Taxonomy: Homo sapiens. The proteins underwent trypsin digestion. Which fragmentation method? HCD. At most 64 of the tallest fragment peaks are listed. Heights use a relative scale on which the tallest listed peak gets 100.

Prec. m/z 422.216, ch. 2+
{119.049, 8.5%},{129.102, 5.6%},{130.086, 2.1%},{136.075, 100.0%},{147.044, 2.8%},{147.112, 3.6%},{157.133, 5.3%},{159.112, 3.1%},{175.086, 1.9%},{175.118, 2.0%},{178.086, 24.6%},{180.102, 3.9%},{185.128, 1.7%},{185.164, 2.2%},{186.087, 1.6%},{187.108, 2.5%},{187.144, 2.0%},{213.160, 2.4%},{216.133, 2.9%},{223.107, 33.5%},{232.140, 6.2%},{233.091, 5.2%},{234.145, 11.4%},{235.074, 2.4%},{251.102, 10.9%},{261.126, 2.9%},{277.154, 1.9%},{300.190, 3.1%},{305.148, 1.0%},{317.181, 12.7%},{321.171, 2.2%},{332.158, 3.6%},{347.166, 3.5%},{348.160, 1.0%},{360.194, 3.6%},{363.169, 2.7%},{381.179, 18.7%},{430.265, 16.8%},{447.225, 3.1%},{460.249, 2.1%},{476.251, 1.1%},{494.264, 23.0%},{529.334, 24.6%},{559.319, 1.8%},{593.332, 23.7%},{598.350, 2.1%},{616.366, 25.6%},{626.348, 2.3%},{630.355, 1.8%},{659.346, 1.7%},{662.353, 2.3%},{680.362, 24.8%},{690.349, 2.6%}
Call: YSVIM[Oxidation]SK
Confidence: firm, 99%
Close rivals: none close
Modified residues: oxidation on M5
Explained intensity: 82%
Bonds covered: 6 of 6
Neutral mass: 842.417 Da
Matched peaks:
{119.049, 8.5%} (none),{129.102, 5.6%} (y(1)-H2O+),{130.086, 2.1%} (y(1)-NH3+),{136.075, 100.0%} (immonium Y),{147.044, 2.8%} (none),{147.112, 3.6%} (y(1)+),{157.133, 5.3%} (none),{159.112, 3.1%} (internal SV-CO),{175.086, 1.9%} (none),{175.118, 2.0%} (none),{178.086, 24.6%} (none),{180.102, 3.9%} (none),{185.128, 1.7%} (none),{185.164, 2.2%} (internal VI-CO),{186.087, 1.6%} (none),{187.108, 2.5%} (internal SV),{187.144, 2.0%} (none),{213.160, 2.4%} (internal VI),{216.133, 2.9%} (y(2)-H2O+),{223.107, 33.5%} (a(2)+),{232.140, 6.2%} (none),{233.091, 5.2%} (b(2)-H2O+),{234.145, 11.4%} (y(2)+),{235.074, 2.4%} (internal M[Oxidation]S),{251.102, 10.9%} (b(2)+),{261.126, 2.9%} (internal IM[Oxidation]),{277.154, 1.9%} (none),{300.190, 3.1%} (internal SVI),{305.148, 1.0%} (none),{317.181, 12.7%} (y(3)-CH4SO+),{321.171, 2.2%} (none),{332.158, 3.6%} (b(3)-H2O+),{347.166, 3.5%} (none),{348.160, 1.0%} (internal IM[Oxidation]S),{360.194, 3.6%} (internal VIM[Oxidation]),{363.169, 2.7%} (y(3)-H2O+),{381.179, 18.7%} (y(3)+),{430.265, 16.8%} (y(4)-CH4SO+),{447.225, 3.1%} (internal SVIM[Oxidation]),{460.249, 2.1%} (none),{476.251, 1.1%} (y(4)-H2O+),{494.264, 23.0%} (y(4)+),{529.334, 24.6%} (y(5)-CH4SO+),{559.319, 1.8%} (none),{593.332, 23.7%} (y(5)+),{598.350, 2.1%} (none),{616.366, 25.6%} (y(6)-CH4SO+),{626.348, 2.3%} (none),{630.355, 1.8%} (none),{659.346, 1.7%} (none),{662.353, 2.3%} (y(6)-H2O+),{680.362, 24.8%} (y(6)+),{690.349, 2.6%} (none)